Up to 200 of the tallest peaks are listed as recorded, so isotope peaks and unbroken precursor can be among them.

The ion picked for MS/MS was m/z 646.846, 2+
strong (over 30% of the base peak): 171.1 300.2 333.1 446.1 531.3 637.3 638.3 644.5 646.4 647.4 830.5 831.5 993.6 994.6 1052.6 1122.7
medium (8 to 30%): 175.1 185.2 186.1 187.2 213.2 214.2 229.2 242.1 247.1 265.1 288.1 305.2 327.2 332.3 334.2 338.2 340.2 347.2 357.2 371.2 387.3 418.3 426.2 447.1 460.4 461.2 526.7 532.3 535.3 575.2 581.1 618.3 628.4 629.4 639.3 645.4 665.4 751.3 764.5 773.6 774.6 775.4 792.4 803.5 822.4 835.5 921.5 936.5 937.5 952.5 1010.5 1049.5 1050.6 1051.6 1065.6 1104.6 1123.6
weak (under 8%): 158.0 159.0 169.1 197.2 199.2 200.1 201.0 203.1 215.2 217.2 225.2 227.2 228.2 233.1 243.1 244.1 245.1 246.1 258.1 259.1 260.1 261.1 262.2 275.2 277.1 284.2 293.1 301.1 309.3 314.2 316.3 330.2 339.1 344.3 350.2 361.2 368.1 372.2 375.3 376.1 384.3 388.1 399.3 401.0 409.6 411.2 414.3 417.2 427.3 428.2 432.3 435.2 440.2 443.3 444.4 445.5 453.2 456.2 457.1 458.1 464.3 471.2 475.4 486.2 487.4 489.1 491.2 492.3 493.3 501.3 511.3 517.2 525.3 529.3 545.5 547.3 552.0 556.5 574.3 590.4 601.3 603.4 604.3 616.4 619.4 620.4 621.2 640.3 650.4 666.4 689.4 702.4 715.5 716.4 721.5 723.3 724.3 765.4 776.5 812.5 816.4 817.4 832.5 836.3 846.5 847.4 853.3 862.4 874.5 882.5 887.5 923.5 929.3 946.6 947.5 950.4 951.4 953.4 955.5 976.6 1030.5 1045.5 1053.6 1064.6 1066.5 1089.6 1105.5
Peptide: GIEYGEIALTAR 99%
Modifications: none
Molecular formula: C57H93N15O19
Intensity explained: 32%
Cleavages seen: 11 of 11
Measured neutral mass: 1291.677 Da
Order taken from the database: none
Assigned peaks: b2 at 171.1 | y1 at 175.1 | y2-NH3 at 229.2 | y2 at 246.1 | b3 at 300.2 | y3 at 347.2 | y7²⁺ at 387.3 | y4 at 460.4 | y5 at 531.3 | y5 iso1 at 532.3 | y11²⁺ at 618.3 | precursor-H2O²⁺ at 638.3 | y6 at 644.5 | y6 iso1 at 645.4 | y7 at 773.6 | y8-H2O at 812.5 | y8 at 830.5 | y8 iso1 at 831.5 | b9 at 946.6 | y9-NH3 at 976.6 | y9 at 993.6 | y9 iso1 at 994.6 | y10-H2O at 1104.6 | y10 at 1122.7 | y10 iso1 at 1123.6

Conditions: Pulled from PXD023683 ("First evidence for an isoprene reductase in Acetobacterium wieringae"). Experimental condition: organism: enrichment culture (Acetobacterium wieringae and Comamonas sp.); material: cells; medium: H2/bicarbonate minimal medium; treatment: no isoprene; time: 10 days. Digestion protease: trypsin. For these measurements the instrument was Orbitrap Fusion Lumos and fragmentation was done by HCD. Fragment tolerance: 0.5 m/z.